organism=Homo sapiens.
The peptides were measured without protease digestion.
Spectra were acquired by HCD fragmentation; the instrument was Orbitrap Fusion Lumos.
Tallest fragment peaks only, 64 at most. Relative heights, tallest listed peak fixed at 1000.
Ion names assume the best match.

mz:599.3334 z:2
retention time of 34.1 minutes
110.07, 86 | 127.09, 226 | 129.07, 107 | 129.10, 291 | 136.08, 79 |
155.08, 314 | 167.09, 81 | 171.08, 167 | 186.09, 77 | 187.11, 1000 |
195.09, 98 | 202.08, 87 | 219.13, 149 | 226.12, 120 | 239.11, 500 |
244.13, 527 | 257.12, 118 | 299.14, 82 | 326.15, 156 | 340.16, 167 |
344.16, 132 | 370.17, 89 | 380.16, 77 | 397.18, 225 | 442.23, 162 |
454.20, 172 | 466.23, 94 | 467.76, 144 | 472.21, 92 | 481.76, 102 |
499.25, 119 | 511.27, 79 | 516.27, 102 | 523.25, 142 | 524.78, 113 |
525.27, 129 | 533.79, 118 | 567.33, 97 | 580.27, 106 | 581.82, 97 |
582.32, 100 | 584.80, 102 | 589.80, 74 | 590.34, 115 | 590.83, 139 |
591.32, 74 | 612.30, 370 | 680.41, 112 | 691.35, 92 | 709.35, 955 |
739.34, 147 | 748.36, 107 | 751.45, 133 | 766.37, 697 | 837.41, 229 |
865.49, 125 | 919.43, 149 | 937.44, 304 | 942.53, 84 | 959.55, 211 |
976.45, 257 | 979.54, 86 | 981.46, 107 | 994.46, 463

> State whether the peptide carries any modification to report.
Negative.

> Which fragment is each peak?
imm H = 110.07; y2 = 219.13; b2 = 239.11; b3 = 340.16; b9-NH3++ = 481.76; b10-H2O++ = 524.78; b10-NH3++ = 525.27; b10++ = 533.79; b5 = 567.33; p-NH3++ = 590.83; b6 = 680.41; b7 = 751.45; b8 = 865.49; y9-NH3 = 942.53; y9 = 959.55; b9 = 979.54

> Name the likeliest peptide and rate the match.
{"THTKVLANNSL": "99%"}

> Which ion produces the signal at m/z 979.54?
The signal at m/z 979.54 corresponds to b9, namely the first 9 residues (THTKVLANN), charge 1+.

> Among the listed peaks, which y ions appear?
y2 and y9.

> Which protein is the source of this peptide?
Signal recognition particle subunit SRP72 (SRP72, O76094), residues 70 to 80.

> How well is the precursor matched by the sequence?
The theoretical m/z is 599.3329, which gives an error of +0.8 ppm.